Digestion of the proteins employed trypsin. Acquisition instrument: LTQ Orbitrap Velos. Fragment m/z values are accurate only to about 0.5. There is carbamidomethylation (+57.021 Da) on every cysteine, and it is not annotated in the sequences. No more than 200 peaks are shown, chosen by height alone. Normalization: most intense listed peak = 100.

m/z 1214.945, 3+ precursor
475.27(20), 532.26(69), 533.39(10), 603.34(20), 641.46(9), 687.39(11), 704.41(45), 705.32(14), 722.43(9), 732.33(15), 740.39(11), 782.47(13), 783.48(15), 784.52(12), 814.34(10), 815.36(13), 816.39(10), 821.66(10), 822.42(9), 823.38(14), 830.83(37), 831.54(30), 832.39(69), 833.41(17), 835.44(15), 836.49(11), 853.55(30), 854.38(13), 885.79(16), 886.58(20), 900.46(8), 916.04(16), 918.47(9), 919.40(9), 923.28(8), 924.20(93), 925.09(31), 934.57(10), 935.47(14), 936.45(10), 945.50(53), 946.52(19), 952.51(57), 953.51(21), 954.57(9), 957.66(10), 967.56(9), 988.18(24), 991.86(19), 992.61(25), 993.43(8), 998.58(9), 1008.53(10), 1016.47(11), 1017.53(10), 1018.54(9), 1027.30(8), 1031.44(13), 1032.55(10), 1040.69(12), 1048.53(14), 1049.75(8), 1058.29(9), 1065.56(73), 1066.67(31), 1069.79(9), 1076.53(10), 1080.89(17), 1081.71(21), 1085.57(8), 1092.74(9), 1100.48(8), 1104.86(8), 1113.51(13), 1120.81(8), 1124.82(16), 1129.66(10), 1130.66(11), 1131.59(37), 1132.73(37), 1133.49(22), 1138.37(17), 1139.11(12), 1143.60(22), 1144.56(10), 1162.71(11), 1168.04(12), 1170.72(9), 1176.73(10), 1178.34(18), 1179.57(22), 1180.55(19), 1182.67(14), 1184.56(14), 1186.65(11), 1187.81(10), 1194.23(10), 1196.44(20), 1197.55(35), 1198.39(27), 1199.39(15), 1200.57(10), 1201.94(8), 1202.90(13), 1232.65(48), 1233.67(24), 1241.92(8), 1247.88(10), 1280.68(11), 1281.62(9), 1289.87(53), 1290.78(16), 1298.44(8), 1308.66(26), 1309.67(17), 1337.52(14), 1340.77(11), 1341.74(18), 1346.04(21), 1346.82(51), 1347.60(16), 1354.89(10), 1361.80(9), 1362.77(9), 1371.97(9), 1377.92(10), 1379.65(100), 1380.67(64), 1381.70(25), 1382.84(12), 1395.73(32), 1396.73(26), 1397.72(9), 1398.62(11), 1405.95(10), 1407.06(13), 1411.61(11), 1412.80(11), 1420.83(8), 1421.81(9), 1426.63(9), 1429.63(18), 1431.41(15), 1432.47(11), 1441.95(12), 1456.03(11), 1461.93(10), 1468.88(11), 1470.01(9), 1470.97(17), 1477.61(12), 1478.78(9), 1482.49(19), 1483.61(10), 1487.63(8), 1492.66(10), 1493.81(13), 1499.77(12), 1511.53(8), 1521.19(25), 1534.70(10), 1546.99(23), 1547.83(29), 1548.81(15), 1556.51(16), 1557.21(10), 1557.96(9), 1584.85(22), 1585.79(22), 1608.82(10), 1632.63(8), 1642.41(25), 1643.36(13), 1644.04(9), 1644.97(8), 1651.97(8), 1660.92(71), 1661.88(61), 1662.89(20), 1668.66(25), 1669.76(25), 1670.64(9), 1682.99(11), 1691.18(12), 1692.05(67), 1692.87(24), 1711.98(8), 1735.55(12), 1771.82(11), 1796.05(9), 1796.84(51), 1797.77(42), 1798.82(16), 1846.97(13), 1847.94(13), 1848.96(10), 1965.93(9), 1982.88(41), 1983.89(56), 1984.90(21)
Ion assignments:
475.27  y4
532.26  y5 +G
603.34  y6 +A
704.41  y7 +T
832.39  y8 +Q
945.50  y9 +L
1131.59  y10 +W
1232.65  y11 +T
1379.65  y12 +F
1660.92  y15 +PAI
1846.97  y16 +W
924.20  y16²⁺
988.18  y17²⁺ +Q
1124.82  y19²⁺ +SW
1168.04  y20²⁺ +S
1289.87  y22²⁺ +NE
1431.41  y25²⁺ +AVI
853.55  b8
952.51  b9 +V
1065.56  b10 +I
1179.57  b11 +N
1308.66  b12 +E
1796.84  b16
1982.88  b17 +W
1040.69  b18²⁺ +P
1556.51  b27²⁺
1584.85  b28²⁺ +G
815.36  y8-NH3
835.44  b8-H2O
935.47  b9-NH3
1048.53  b10-NH3
1632.63  b29-H2O²⁺
782.47  b7 or y14²⁺
1395.73  b13 or y24²⁺
533.39  y5 M+1
705.32  y7 M+1
833.41  y8 M+1
854.38  b8 M+1
936.45  b9-NH3 M+1
946.52  y9 M+1
953.51  b9 M+1
1066.67  b10 M+1
1180.55  b11 M+1
1233.67  y11 M+1
1309.67  b12 M+1
1380.67  y12 M+1
1661.88  y15 M+1
1797.77  b16 M+1
1847.94  y16 M+1
1983.89  b17 M+1
Top candidate: VLPENTQAVINESSWQWPAIFTWLQTAGNVSR (prob. 0.99)
Chemical formula: C166H248N44O49 | Calculated mass: 3641.8267 Da | Explained intensity: 44% | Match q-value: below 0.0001 | Observed mass: 3641.813 Da | Residues the ladder does not order: V1-Q7, S14-W15, A19-I20, N29-R32